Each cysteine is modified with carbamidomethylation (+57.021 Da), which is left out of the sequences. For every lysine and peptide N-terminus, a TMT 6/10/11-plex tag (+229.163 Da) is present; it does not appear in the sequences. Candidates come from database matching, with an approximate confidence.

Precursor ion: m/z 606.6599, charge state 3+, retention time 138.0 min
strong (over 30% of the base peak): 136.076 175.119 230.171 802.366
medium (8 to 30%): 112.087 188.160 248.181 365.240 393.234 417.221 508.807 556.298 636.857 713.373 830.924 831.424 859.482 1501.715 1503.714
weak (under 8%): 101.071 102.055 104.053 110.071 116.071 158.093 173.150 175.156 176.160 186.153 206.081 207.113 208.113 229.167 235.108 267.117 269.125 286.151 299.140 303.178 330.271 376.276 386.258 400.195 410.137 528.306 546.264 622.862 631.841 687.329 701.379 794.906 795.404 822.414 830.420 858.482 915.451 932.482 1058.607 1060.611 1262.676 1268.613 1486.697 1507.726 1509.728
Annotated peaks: 230.171 is tag ion | 136.076 is Y immonium | 175.119 is y1 | 802.366 is b4 | 393.234 is b1 | 508.807 is y6++ | 556.298 is b2 | 365.240 is a1 | 417.221 is y3 | 112.087 is R-NH3 immonium | 636.857 is b6++ | 713.373 is y9++ | 400.195 is y3-NH3 | 104.053 is M immonium | 546.264 is y4 | 158.093 is y1-NH3 | 303.178 is y2 | 915.451 is b5 | 286.151 is y2-NH3 | 528.306 is a2 | 1262.676 is y8 | 102.055 is E immonium | 101.071 is Q immonium | 410.137 is internal YMD | 701.379 is b7++ | 631.841 is y8++
Top hit: YYMDLKENQR (confidence 0.99)
Mods: only the fixed ones; Precursor error: +1.7 ppm; Bond coverage: 8 of 9; Protein: Transcriptional activator protein Pur-alpha (Pura, P42669); Precursor neutral mass: 1816.958 Da; Order taken from the database: M3-D4

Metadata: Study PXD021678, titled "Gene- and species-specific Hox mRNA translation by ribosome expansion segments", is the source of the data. The material is from Mus musculus. Experimental condition: strain: C3H/10T1/2; material: cell lysate; extract: 4xS1m aptamer RNA pulldown, RNase A eluate. The peptides come from proteins digested with trypsin. Mass spectrometer LTQ Orbitrap Elite, fragmentation HCD.